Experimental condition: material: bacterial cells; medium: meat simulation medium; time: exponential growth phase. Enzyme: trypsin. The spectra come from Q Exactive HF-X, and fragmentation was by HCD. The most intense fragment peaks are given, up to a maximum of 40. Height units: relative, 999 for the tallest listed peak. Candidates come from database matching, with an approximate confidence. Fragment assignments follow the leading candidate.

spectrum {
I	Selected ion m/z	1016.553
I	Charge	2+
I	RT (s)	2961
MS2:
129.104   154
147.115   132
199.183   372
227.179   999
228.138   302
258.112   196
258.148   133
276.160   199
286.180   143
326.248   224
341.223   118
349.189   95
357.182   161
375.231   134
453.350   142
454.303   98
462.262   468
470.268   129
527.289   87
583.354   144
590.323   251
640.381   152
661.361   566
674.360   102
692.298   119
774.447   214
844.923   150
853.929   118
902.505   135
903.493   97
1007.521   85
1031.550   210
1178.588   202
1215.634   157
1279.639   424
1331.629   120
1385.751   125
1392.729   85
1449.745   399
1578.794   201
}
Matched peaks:
mz,ion
227.179,b2
661.361,y6
462.262,y4
1279.639,y11
1449.745,y13
199.183,a2
228.138,internal-VQ
590.323,y5
326.248,b3
774.447,y7
1031.550,y9
1178.588,y10
1578.794,y14
276.160,y2
258.112,internal-QE
357.182,internal-VQE
1215.634,y11-CH4SO
129.104,y1-H2O
640.381,b6
844.923,y15-H2O^2
583.354,b5
902.505,y8
375.231,y3
258.148,y2-H2O
147.115,y1
470.268,internal-LVQE
1385.751,y13-CH4SO
341.223,internal-LVQ
853.929,y15^2
1392.729,y12
Candidate peptides:
1. ILVQEGLTM[Oxidation]EQIAQSVEK (confidence 0.99)
Modifications: oxidation on M9
Elemental formula: C87H150N22O31S
Matched intensity: 87%
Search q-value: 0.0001
Protein match: Endolytic murein transglycosylase (mltG, A0A7Z8CXL3)
Location: 150-167